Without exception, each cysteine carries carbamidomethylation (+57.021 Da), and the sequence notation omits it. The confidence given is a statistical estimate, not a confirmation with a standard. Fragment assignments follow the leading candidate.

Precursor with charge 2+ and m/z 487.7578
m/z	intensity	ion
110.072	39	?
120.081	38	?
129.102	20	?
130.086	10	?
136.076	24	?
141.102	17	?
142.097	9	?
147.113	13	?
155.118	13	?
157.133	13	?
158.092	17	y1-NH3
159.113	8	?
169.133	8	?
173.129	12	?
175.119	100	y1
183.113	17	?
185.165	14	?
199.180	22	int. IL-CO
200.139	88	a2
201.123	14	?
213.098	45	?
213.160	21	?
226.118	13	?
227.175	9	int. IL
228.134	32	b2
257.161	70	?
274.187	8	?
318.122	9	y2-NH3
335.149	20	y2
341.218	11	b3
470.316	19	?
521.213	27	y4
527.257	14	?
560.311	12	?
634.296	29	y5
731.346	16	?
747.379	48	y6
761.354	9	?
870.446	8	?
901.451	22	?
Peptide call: NILIGECR, probability 0.50 or NILLGECR, probability 0.50
I/L variants: identical fragment masses.

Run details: Species in the dataset: Spodoptera frugiperda and Trichoplusia ni. Sample details: strain: Sf21; material: cells; extract: tryptic peptides, high pH reversed-phase prefractionated; method: MaxQuant Andromeda peak list, HCD FTMS. The peptides result from digestion with trypsin. Fragments with a clear isotope pattern were recalculated as singly charged ions.